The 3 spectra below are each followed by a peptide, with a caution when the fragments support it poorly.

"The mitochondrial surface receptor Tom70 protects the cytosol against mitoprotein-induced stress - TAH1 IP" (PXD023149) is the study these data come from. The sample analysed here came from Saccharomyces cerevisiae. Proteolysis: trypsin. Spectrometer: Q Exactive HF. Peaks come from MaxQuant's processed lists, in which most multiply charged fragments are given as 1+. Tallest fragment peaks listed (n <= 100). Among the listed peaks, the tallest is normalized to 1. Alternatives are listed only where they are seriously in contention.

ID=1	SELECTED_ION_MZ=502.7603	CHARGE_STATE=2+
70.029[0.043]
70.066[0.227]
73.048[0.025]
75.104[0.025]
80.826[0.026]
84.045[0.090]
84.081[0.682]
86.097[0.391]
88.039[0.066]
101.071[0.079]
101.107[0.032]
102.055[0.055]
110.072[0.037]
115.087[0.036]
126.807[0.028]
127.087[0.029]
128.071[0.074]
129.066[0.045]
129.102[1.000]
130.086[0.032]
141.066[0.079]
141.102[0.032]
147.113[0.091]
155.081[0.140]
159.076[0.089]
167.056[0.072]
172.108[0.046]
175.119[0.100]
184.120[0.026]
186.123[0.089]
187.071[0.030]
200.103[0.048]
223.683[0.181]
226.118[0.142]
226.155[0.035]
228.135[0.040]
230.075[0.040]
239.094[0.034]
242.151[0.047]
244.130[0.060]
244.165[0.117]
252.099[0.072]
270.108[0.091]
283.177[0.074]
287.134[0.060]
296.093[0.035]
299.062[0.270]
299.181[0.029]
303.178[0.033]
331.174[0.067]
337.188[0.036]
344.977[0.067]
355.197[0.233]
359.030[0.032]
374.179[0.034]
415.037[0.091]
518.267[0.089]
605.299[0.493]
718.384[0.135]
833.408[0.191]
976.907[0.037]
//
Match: [+43.0058]-KDLSTNQR
Confidence: 0.75
Could also be: K[+43.0058]DLSTNQR [0.10]
Identified fragments under the best match: 84.05 (Imm-Q-NH3) | 84.08 (Imm-K-NH3) | 86.10 (Imm-L/I) | 88.04 (Imm-D) | 101.07 (Imm-Q) | 101.11 (Imm-K) | 172.11 (b1) | 175.12 (y1) | 244.13 (b4^2) | 270.11 (b2-NH3) | 287.13 (b2) | 303.18 (y2) | 518.27 (y4) | 605.30 (y5) | 718.38 (y6) | 833.41 (y7)

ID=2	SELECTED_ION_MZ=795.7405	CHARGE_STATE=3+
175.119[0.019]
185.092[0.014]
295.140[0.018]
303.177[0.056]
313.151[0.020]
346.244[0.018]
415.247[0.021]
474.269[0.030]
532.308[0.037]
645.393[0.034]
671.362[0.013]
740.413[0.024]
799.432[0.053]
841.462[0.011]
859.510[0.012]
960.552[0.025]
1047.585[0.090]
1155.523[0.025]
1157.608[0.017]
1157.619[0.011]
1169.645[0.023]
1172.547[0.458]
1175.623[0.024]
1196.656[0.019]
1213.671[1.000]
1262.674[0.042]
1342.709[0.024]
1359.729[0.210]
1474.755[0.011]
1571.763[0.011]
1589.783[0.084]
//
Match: no peptide assigned

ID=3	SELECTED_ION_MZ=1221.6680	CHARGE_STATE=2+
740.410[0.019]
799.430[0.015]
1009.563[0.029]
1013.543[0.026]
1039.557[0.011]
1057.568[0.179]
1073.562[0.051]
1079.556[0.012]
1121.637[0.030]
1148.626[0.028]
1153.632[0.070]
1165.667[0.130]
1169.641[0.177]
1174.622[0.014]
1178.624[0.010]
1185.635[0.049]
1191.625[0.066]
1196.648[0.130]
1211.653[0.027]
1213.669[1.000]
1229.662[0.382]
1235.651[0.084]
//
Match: none found